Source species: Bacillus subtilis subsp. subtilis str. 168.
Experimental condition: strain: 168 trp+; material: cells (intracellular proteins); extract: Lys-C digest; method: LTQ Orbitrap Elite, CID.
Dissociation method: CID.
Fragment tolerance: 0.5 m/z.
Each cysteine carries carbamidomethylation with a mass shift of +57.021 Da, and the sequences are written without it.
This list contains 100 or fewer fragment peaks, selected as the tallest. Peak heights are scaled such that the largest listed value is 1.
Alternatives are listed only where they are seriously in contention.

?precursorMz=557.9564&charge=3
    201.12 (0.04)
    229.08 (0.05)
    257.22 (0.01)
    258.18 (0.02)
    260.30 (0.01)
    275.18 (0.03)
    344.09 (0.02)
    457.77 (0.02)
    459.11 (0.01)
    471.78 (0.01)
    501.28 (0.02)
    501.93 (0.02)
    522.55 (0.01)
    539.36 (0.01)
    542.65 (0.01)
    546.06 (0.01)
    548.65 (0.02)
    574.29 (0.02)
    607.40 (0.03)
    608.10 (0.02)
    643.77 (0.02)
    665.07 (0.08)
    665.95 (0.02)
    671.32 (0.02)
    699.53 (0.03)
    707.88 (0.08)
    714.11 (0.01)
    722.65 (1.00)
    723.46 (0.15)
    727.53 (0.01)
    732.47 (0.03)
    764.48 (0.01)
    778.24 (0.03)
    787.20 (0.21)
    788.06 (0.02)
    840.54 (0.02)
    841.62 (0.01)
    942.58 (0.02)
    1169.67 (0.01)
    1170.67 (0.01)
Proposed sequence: VEDN[Deamidated]VLTVARPSDQK
Conf.: secure
Mass error: -0.1 ppm
Bonds covered: 7 of 14
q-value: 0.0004
Organism: Bacillus subtilis
Fragment assignments: 201.12 is a2 | 229.08 is b2 | 258.18 is y2-NH3 | 275.18 is y2 | 344.09 is b3 | 501.28 is y9^2+ | 607.40 is y11^2+ | 665.07 is y12^2+ | 671.32 is b6 | 699.53 is b13^2+ | 722.65 is y13^2+ | 787.20 is y14^2+ | 942.58 is b9